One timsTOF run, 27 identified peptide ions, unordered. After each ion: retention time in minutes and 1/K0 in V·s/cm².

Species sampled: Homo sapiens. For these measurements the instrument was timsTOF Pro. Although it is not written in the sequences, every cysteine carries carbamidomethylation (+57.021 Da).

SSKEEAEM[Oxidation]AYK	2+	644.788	9.1	0.906
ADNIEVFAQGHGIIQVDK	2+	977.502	62.4	1.204
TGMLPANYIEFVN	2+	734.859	89.5	1.028
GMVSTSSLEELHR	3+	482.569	44.0	0.760
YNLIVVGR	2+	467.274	51.5	0.828
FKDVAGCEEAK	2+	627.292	19.9	0.957
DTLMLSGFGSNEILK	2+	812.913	82.4	1.071
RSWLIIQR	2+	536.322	46.1	0.885
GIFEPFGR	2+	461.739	59.9	0.809
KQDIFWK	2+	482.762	34.0	0.828
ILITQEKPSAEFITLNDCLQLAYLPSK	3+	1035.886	90.8	1.074
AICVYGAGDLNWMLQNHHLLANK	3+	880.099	76.9	1.109
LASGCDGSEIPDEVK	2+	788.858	41.2	1.018
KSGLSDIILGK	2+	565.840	48.1	0.901
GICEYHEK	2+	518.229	11.0	0.860
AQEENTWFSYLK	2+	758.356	71.8	1.044
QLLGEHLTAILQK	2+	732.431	61.3	1.048
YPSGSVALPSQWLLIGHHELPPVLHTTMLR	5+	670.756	88.1	0.945
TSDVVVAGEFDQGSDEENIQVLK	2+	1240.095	69.7	1.332
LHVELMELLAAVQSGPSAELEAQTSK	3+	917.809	100.6	1.037
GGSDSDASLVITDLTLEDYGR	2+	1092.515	85.2	1.221
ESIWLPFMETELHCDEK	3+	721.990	86.0	0.984
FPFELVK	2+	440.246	65.1	0.809
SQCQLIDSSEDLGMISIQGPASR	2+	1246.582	77.8	1.300
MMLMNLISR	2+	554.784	74.6	0.908
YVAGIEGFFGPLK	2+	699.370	83.8	0.988
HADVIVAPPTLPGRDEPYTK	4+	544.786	51.0	0.890